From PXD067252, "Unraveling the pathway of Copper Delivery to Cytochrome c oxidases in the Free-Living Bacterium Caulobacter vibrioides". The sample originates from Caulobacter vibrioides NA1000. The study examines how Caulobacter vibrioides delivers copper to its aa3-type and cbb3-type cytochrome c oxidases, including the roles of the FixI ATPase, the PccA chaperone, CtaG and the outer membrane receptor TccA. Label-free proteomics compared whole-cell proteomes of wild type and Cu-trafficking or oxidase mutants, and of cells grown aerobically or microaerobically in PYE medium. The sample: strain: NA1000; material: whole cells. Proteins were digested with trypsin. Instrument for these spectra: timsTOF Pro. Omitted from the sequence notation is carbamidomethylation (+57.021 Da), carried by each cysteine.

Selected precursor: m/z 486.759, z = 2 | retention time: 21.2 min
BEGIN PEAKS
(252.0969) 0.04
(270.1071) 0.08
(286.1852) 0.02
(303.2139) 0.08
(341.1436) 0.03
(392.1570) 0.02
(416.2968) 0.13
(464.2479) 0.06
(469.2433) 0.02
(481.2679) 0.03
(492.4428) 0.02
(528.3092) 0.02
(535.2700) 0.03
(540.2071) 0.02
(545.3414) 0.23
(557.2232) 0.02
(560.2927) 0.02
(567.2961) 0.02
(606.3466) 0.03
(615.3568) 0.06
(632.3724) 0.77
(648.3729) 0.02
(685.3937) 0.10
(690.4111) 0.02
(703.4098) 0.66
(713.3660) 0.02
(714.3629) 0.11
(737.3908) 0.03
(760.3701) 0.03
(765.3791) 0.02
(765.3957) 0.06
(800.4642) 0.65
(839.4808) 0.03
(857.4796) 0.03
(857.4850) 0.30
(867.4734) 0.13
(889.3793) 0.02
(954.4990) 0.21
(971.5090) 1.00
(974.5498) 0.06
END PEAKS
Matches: {"DGPASELKR": "high"}
Formula: C40H69N13O15
Cleavages seen: 7 of 8
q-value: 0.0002
From protein: Phosphonates import ATP-binding protein PhnC (phnC, Q9AB70)
Protein positions: 235-243
Protein's organism: Caulobacter vibrioides
Observed mass: 971.503 Da
Residues the ladder does not order: K8-R9
Peak assignments: 252.0969 = b3-H2O, 270.1071 = b3, 286.1852 = y2-NH3, 303.2139 = y2, 341.1436 = b4, 416.2968 = y3, 528.3092 = y4-NH3, 545.3414 = y4, 557.2232 = b6, 632.3724 = y5, 685.3937 = y6-H2O, 703.4098 = y6, 800.4642 = y7, 839.4808 = y8-H2O, 857.4850 = y8